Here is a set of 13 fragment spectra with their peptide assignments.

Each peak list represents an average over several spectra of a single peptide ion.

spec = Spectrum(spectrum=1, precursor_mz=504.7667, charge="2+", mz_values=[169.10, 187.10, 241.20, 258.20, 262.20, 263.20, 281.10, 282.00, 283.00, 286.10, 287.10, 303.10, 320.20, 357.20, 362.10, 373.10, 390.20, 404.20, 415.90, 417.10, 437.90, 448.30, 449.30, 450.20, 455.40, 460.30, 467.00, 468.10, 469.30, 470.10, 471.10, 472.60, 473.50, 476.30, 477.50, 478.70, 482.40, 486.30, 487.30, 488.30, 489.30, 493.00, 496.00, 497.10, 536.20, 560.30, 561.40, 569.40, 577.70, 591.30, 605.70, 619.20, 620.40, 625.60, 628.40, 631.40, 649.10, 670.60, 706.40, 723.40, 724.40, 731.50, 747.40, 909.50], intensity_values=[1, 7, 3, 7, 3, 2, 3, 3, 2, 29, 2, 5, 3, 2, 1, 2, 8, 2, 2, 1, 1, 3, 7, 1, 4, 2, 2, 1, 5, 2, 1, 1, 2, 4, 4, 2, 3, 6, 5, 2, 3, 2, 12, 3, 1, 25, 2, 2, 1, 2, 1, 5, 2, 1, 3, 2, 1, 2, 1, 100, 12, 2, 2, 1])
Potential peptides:
  VWYGIQSR: 98%
Marked peaks: 262.20 = y2 +SR, 390.20 = y3 +Q, 560.30 = y5 +GI, 723.40 = y6 +Y, 455.40 = y7^2+ +W, 286.10 = b2 +VW, 449.30 = b3 +Y, 619.20 = b5 +GI, 747.40 = b6 +Q, 486.30 = y4-17, 258.20 = a2, 496.00 = p-18^2+, 450.20 = b3 isotope, 561.40 = y5 isotope, 724.40 = y6 isotope

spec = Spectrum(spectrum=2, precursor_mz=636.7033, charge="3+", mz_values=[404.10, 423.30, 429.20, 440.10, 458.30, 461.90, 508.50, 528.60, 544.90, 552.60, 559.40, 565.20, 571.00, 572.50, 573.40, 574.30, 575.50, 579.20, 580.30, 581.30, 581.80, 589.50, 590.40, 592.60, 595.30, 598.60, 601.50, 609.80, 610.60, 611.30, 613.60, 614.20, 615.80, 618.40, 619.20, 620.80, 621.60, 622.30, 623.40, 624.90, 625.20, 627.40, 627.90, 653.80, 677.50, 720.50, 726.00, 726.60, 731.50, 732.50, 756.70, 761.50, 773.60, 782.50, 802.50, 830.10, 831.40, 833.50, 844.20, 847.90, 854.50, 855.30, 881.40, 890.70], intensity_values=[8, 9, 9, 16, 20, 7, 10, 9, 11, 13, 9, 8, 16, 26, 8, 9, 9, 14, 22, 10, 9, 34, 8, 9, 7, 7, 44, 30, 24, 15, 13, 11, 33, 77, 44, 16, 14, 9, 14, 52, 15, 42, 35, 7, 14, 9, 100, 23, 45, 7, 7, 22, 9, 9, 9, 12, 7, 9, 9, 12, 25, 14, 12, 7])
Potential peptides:
  VTSVAPPQIGQVLPQFVK: 99%
Marked peaks: 618.40 = y5, 731.50 = y6 +L, 508.50 = y9^2+ +GQV, 565.20 = y10^2+ +I, 677.50 = y12^2+ +PQ, 726.00 = y13^2+ +P, 761.50 = y14^2+ +A, 854.50 = y16^2+ +SV, 458.30 = b5, 589.50 = b12^2+, 732.50 = y6 isotope

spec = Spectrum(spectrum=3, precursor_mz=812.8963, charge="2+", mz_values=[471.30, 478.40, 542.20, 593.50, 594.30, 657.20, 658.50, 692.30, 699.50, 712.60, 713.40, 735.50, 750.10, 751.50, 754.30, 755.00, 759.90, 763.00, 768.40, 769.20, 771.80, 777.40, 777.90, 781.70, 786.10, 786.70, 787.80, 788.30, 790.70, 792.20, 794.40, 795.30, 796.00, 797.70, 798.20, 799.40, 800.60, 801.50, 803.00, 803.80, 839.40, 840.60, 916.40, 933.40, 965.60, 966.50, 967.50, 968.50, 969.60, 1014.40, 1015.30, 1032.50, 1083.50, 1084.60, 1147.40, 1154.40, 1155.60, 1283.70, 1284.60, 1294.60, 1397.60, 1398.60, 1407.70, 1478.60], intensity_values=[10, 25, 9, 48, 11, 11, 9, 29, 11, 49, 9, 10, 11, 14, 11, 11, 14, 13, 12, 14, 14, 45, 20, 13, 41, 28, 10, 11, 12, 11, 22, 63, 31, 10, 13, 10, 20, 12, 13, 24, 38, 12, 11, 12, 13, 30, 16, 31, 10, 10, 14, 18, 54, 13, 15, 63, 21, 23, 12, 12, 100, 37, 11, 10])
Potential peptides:
  VQNEADEFVDFLAK: 99%
Marked peaks: 478.40 = y4, 593.50 = y5 +D, 692.30 = y6 +V, 839.40 = y7 +F, 968.50 = y8 +E, 1083.50 = y9 +D, 1154.40 = y10 +A, 1283.70 = y11 +E, 1397.60 = y12 +N, 699.50 = y12^2+, 471.30 = b4, 542.20 = b5 +A, 657.20 = b6 +D, 786.10 = b7 +E, 933.40 = b8 +F, 1032.50 = b9 +V, 1147.40 = b10 +D, 1294.60 = b11 +F, 1407.70 = b12 +L, 1478.60 = b13 +A, 768.40 = b7-18, 769.20 = b7-17, 916.40 = b8-17, 1014.40 = b9-18, 803.80 = p-18^2+, 840.60 = y7 isotope, 969.60 = y8 isotope, 1084.60 = y9 isotope, 1155.60 = y10 isotope, 1284.60 = y11 isotope, 1398.60 = y12 isotope

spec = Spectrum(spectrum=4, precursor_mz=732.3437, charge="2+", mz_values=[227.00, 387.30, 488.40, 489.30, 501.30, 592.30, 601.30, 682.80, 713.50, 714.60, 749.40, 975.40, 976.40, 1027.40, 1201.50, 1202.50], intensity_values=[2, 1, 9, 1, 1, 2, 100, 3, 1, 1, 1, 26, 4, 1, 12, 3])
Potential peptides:
  VYPEPETFNPDR: 99%
Marked peaks: 387.30 = y3 +PDR, 501.30 = y4 +N, 749.40 = y6 +TF, 975.40 = y8 +PE, 488.40 = y8^2+, 1201.50 = y10 +PE, 601.30 = y10^2+, 682.80 = y11^2+ +Y, 592.30 = y10-18^2+, 976.40 = y8 isotope, 1202.50 = y10 isotope

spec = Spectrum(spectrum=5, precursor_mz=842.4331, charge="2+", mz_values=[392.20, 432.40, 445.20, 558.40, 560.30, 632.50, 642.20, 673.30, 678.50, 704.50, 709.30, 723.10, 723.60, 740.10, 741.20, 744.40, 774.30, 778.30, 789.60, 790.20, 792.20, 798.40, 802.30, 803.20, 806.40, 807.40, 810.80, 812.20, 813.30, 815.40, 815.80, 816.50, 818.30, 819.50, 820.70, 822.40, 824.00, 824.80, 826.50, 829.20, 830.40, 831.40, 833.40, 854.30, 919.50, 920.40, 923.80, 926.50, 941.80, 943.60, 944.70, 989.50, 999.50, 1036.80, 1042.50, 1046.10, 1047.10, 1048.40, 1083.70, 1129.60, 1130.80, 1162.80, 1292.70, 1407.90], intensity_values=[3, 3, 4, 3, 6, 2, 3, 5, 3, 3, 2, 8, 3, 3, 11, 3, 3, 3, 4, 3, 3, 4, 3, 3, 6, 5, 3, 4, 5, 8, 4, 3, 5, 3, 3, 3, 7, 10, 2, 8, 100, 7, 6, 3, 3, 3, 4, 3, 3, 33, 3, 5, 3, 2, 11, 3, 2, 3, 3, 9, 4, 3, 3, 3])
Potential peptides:
  YIDYSVIPTSLGGGNK: 99%
Marked peaks: 632.50 = y7, 830.40 = y9 +PT, 943.60 = y10 +I, 1042.50 = y11 +V, 1129.60 = y12 +S, 1292.70 = y13 +Y, 392.20 = b3 +YID, 642.20 = b5 +YS, 741.20 = b6 +V, 854.30 = b7 +I, 813.30 = y9-17, 926.50 = y10-17, 826.50 = a7, 831.40 = y9 isotope, 944.70 = y10 isotope

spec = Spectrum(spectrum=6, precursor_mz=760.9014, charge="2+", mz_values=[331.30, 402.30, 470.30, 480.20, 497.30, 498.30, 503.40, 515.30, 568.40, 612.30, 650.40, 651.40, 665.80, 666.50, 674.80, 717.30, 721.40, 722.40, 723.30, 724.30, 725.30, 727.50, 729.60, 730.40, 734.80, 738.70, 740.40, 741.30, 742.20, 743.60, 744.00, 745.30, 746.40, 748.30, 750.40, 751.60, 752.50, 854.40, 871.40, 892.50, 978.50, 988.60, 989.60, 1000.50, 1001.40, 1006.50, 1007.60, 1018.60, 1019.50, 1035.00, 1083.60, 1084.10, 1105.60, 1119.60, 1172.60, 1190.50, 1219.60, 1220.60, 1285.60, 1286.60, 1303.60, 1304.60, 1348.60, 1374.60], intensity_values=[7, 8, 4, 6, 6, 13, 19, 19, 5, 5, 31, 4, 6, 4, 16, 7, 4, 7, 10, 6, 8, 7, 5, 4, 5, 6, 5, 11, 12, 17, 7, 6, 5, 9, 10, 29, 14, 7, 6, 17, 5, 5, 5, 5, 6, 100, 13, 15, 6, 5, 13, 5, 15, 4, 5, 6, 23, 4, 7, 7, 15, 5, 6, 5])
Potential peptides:
  TAENVNELFTAIAK: 99%
Marked peaks: 331.30 = y3 +IAK, 402.30 = y4 +A, 503.40 = y5 +T, 650.40 = y6 +F, 892.50 = y8 +EL, 1006.50 = y9 +N, 1105.60 = y10 +V, 1219.60 = y11 +N, 1348.60 = y12 +E, 674.80 = y12^2+, 515.30 = b5, 871.40 = b8 +NEL, 1018.60 = b9 +F, 1119.60 = b10 +T, 1190.50 = b11 +A, 1303.60 = b12 +I, 1374.60 = b13 +A, 988.60 = y9-18, 989.60 = y9-17, 497.30 = b5-18, 498.30 = b5-17, 612.30 = b6-17, 740.40 = b7-18, 741.30 = b7-17, 854.40 = b8-17, 1000.50 = b9-18, 1001.40 = b9-17, 1172.60 = b11-18, 1285.60 = b12-18, 651.40 = y6 isotope, 1007.60 = y9 isotope, 1019.50 = b9 isotope, 1220.60 = y11 isotope, 1304.60 = b12 isotope

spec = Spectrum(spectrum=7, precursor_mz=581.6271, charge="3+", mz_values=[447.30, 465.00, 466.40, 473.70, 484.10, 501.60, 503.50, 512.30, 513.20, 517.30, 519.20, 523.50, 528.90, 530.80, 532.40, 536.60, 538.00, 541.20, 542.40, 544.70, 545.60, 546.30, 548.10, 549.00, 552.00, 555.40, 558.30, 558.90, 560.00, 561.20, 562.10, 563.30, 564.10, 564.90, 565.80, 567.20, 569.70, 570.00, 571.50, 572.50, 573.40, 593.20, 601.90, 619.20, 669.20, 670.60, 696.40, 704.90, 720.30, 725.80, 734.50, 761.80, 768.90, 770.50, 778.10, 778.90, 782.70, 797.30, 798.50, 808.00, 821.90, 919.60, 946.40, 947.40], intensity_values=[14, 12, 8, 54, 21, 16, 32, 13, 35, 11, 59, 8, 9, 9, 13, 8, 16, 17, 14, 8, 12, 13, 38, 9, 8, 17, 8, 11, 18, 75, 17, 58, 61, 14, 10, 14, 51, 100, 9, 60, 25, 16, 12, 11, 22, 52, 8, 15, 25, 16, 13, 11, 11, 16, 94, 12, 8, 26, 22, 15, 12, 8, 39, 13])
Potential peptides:
  TSSQHQKPETSSQIGK: 99%
Marked peaks: 619.20 = y6, 720.30 = y7 +T, 946.40 = y9 +PE, 473.70 = y9^2+, 538.00 = y10^2+ +K, 601.90 = y11^2+ +Q, 670.60 = y12^2+ +H, 734.50 = y13^2+ +Q, 778.10 = y14^2+ +S, 519.20 = y14^3+, 548.10 = y15^3+ +S, 541.20 = b5, 669.20 = b6 +Q, 797.30 = b7 +K, 512.30 = b9^2+ +PE, 770.50 = b14^2+, 947.40 = y9 isotope

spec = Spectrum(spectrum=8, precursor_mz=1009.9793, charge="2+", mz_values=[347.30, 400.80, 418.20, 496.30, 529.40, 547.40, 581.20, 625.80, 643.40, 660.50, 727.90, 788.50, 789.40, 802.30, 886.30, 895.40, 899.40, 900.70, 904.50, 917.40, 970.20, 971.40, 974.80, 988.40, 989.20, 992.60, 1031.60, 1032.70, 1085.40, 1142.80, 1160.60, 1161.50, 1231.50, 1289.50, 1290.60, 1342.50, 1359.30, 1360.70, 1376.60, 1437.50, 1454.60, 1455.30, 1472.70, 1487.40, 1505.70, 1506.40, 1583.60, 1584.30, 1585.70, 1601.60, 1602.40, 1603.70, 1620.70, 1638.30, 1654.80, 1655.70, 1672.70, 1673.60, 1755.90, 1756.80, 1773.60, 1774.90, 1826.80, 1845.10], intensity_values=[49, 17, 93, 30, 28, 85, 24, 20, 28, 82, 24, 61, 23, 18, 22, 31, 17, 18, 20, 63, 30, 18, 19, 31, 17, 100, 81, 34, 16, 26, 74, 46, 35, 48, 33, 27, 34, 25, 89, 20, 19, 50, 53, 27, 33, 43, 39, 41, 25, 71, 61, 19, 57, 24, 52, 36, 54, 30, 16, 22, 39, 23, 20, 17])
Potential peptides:
  VISVDESEENEQLEATAR: 99%
Marked peaks: 347.30 = y3 +TAR, 418.20 = y4 +A, 547.40 = y5 +E, 660.50 = y6 +L, 788.50 = y7 +Q, 917.40 = y8 +E, 1031.60 = y9 +N, 1160.60 = y10 +E, 581.20 = y10^2+, 1289.50 = y11 +E, 1376.60 = y12 +S, 1505.70 = y13 +E, 1620.70 = y14 +D, 643.40 = b6, 988.40 = b9 +SEE, 1231.50 = b11 +NE, 1472.70 = b13 +QL, 1601.60 = b14 +E, 1672.70 = b15 +A, 1773.60 = b16 +T, 529.40 = y5-18, 899.40 = y8-18, 1603.70 = y14-17, 496.30 = b5-18, 1085.40 = b10-17, 1342.50 = b12-17, 1454.60 = b13-18, 1583.60 = b14-18, 1654.80 = b15-18, 1755.90 = b16-18, 1756.80 = b16-17, 1826.80 = b17-18, 789.40 = y7 isotope, 1032.70 = y9 isotope, 1161.50 = y10 isotope, 1290.60 = y11 isotope, 1602.40 = b14 isotope, 1655.70 = b15-18 isotope, 1673.60 = b15 isotope

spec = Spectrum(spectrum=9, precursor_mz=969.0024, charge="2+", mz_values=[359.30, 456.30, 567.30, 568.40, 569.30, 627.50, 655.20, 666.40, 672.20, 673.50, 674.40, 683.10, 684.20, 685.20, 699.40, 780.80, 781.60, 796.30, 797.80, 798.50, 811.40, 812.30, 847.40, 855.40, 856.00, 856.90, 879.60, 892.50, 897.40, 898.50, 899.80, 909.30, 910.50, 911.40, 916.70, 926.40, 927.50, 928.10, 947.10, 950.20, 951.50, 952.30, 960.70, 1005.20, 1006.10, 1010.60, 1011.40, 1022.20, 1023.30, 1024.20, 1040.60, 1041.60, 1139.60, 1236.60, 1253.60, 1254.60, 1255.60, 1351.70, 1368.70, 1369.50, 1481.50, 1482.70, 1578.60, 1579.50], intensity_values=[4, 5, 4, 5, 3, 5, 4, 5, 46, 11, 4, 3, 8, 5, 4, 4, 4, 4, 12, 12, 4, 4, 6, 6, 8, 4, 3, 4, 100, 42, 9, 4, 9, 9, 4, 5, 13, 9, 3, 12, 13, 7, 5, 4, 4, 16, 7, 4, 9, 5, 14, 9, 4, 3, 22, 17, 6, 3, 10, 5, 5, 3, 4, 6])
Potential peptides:
  VQDIIDNEIPKPSESPR: 99%
Marked peaks: 359.30 = y3 +SPR, 672.20 = y6 +PSE, 897.40 = y8 +PK, 1010.60 = y9 +I, 1139.60 = y10 +E, 1253.60 = y11 +N, 627.50 = y11^2+, 1368.70 = y12 +D, 797.80 = y14^2+ +II, 456.30 = b4, 684.20 = b6 +ID, 798.50 = b7 +N, 927.50 = b8 +E, 1040.60 = b9 +I, 879.60 = y8-18, 1236.60 = y11-17, 1351.70 = y12-17, 666.40 = b6-18, 910.50 = b8-17 or y16-18^2+, 898.50 = y8 isotope, 1011.40 = y9 isotope, 1041.60 = b9 isotope, 1254.60 = y11 isotope, 1369.50 = y12 isotope

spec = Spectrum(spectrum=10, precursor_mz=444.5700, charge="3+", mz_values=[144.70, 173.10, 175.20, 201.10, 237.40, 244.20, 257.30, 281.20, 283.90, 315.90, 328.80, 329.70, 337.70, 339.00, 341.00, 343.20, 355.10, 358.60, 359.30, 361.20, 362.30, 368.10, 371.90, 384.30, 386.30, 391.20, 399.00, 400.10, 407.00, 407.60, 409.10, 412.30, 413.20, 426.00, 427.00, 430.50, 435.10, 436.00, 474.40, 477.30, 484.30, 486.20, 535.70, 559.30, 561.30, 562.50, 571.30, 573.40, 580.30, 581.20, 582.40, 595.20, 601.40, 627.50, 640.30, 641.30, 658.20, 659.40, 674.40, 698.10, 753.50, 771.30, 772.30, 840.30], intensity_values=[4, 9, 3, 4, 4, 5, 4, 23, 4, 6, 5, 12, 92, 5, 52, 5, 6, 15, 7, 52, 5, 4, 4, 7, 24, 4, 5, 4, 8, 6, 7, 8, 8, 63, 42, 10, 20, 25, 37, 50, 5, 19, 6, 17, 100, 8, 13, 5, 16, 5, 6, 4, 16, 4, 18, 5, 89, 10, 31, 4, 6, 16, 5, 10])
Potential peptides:
  TAAEEGVISLWR: 99%
Marked peaks: 175.20 = y1 +R, 361.20 = y2 +W, 474.40 = y3 +L, 561.30 = y4 +S, 281.20 = y4^2+, 674.40 = y5 +I, 337.70 = y5^2+, 580.30 = y10^2+, 173.10 = b2 +TA, 244.20 = b3 +A, 559.30 = b6 +EEG, 658.20 = b7 +V, 329.70 = b7^2+, 771.30 = b8 +I, 386.30 = b8^2+, 486.20 = b10^2+ +SL, 343.20 = y2-18, 484.30 = b5-18, 640.30 = b7-18, 477.30 = b10-18^2+, 362.30 = y2 isotope, 641.30 = b7-18 isotope, 772.30 = b8 isotope

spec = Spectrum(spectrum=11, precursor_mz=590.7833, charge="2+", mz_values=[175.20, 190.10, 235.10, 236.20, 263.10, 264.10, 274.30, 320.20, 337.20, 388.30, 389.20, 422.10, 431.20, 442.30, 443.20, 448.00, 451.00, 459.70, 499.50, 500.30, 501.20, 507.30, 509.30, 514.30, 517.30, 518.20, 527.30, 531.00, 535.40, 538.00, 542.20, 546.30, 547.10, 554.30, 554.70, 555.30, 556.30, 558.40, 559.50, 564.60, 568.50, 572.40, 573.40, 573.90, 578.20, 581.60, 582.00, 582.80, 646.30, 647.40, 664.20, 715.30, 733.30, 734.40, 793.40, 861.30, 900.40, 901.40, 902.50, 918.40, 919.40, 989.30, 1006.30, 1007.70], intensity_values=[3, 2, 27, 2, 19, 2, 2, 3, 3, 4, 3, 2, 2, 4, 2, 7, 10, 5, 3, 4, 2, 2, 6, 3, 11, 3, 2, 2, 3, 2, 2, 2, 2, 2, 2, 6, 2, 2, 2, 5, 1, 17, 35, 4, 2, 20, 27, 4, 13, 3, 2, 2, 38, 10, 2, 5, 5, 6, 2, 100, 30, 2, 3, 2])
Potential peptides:
  YVGQSEENVR: 99%
Marked peaks: 175.20 = y1 +R, 274.30 = y2 +V, 388.30 = y3 +N, 517.30 = y4 +E, 646.30 = y5 +E, 733.30 = y6 +S, 861.30 = y7 +Q, 918.40 = y8 +G, 459.70 = y8^2+, 509.30 = y9^2+ +V, 263.10 = b2 +YV, 320.20 = b3 +G, 664.20 = b6 +QSE, 1006.30 = b9 +ENV, 900.40 = y8-18, 901.40 = y8-17, 431.20 = b4-17, 989.30 = b9-17, 235.10 = a2, 582.00 = p-18^2+, 647.40 = y5 isotope, 734.40 = y6 isotope, 902.50 = y8-17 isotope, 919.40 = y8 isotope

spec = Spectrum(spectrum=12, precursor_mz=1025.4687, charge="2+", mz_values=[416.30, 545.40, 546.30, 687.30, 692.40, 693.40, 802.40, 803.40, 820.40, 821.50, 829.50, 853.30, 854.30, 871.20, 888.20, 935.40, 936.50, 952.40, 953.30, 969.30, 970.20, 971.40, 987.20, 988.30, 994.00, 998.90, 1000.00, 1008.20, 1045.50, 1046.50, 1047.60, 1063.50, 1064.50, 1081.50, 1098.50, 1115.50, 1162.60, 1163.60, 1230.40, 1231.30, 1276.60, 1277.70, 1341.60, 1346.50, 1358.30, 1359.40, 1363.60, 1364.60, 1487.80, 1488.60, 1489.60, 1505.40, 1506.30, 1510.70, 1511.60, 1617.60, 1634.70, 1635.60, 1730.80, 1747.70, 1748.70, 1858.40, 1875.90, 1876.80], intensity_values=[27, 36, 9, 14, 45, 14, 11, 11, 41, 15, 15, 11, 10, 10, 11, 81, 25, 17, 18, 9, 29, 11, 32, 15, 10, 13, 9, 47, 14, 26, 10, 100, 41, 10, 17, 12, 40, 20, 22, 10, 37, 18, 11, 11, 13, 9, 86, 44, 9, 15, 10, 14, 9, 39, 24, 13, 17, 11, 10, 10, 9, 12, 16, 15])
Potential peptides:
  YNDFFSNVQDQFELQR: 99%
Marked peaks: 416.30 = y3 +LQR, 545.40 = y4 +E, 692.40 = y5 +F, 820.40 = y6 +Q, 935.40 = y7 +D, 1063.50 = y8 +Q, 1162.60 = y9 +V, 1276.60 = y10 +N, 1363.60 = y11 +S, 1510.70 = y12 +F, 829.50 = y13^2+ +F, 687.30 = b5, 888.20 = b7 +SN, 1115.50 = b9 +VQ, 1230.40 = b10 +D, 1634.70 = b13 +QFE, 1747.70 = b14 +L, 1875.90 = b15 +Q, 802.40 = y6-18, 803.40 = y6-17, 1045.50 = y8-18, 1046.50 = y8-17, 871.20 = b7-17, 969.30 = b8-18, 1098.50 = b9-17, 1341.60 = b11-17, 1488.60 = b12-17, 1617.60 = b13-17, 1730.80 = b14-17, 546.30 = y4 isotope, 693.40 = y5 isotope, 821.50 = y6 isotope, 936.50 = y7 isotope, 1047.60 = y8-17 isotope, 1064.50 = y8 isotope, 1163.60 = y9 isotope, 1231.30 = b10 isotope, 1277.70 = y10 isotope, 1364.60 = y11 isotope, 1489.60 = b12-17 isotope, 1511.60 = y12 isotope, 1635.60 = b13 isotope, 1748.70 = b14 isotope, 1876.80 = b15 isotope

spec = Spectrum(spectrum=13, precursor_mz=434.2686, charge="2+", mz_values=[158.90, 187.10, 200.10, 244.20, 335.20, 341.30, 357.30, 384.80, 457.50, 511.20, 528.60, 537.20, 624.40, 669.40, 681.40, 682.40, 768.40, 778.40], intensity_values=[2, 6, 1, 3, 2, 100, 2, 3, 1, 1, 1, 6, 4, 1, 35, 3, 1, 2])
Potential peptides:
  VSPQVLPK: 99%
Marked peaks: 244.20 = y2 +PK, 357.30 = y3 +L, 681.40 = y6 +PQV, 341.30 = y6^2+, 384.80 = y7^2+ +S, 187.10 = b2 +VS, 624.40 = b6, 682.40 = y6 isotope

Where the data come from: The sample analysed here came from Schizosaccharomyces pombe. Peptide fragmentation: CID. Expect fragment mass errors of up to 0.5 m/z.